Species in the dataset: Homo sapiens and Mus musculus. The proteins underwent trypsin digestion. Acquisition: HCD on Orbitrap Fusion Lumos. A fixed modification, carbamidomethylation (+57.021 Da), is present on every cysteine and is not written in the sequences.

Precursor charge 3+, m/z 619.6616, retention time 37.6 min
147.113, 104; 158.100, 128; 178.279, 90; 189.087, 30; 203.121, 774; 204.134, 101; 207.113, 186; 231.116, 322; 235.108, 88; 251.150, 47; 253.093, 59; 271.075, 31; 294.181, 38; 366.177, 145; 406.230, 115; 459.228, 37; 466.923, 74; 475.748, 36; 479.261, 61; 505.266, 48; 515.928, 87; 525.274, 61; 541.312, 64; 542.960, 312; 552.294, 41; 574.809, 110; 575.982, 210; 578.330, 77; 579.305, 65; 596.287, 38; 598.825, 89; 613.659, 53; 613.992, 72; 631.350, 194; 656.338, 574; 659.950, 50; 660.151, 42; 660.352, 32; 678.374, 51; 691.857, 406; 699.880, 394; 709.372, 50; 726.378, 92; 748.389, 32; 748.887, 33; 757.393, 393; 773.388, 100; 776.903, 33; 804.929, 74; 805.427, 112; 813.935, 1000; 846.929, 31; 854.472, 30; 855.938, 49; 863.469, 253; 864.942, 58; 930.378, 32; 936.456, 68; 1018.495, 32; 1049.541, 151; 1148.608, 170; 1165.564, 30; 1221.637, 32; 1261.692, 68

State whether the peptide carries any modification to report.
No, none.

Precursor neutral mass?
Taking the proton mass 1.00728 off the m/z and then multiplying by 3 gives 1855.963 Da.

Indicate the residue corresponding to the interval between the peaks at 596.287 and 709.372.
Gap of 113.085 observed, consistent with residue mass 113.084 for leucine or isoleucine (L/I).

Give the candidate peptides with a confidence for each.
MVLDHLVIQRMDTTGK, near certain

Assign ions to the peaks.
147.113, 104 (y1); 158.100, 128 (?); 178.279, 90 (?); 189.087, 30 (?); 203.121, 774 (a2); 204.134, 101 (y2); 207.113, 186 (?); 231.116, 322 (b2); 235.108, 88 (?); 251.150, 47 (internal-HL); 253.093, 59 (internal-DH); 271.075, 31 (?); 294.181, 38 (?); 366.177, 145 (internal-LDH); 406.230, 115 (y4); 459.228, 37 (b4); 466.923, 74 (?); 475.748, 36 (?); 479.261, 61 (internal-LDHL); 505.266, 48 (y13+++); 515.928, 87 (?); 525.274, 61 (y9++); 541.312, 64 (?); 542.960, 312 (y14+++); 552.294, 41 (?); 574.809, 110 (y10++); 575.982, 210 (y15+++); 578.330, 77 (?); 579.305, 65 (?); 596.287, 38 (b5); 598.825, 89 (?); 613.659, 53 (precursor-H2O+++); 613.992, 72 (precursor-NH3+++); 631.350, 194 (y11++); 656.338, 574 (?); 659.950, 50 (?); 660.151, 42 (?); 660.352, 32 (b11-NH3++); 678.374, 51 (?); 691.857, 406 (?); 699.880, 394 (y12++); 709.372, 50 (b6); 726.378, 92 (b12++); 748.389, 32 (y13-H2O++); 748.887, 33 (y13-NH3++); 757.393, 393 (y13++); 773.388, 100 (?); 776.903, 33 (b13++); 804.929, 74 (y14-H2O++); 805.427, 112 (y14-NH3++); 813.935, 1000 (y14++); 846.929, 31 (b15-H2O++); 854.472, 30 (y15-H2O++); 855.938, 49 (b15++); 863.469, 253 (y15++); 864.942, 58 (?); 930.378, 32 (?); 936.456, 68 (y8); 1018.495, 32 (?); 1049.541, 151 (y9); 1148.608, 170 (y10); 1165.564, 30 (?); 1221.637, 32 (?); 1261.692, 68 (y11)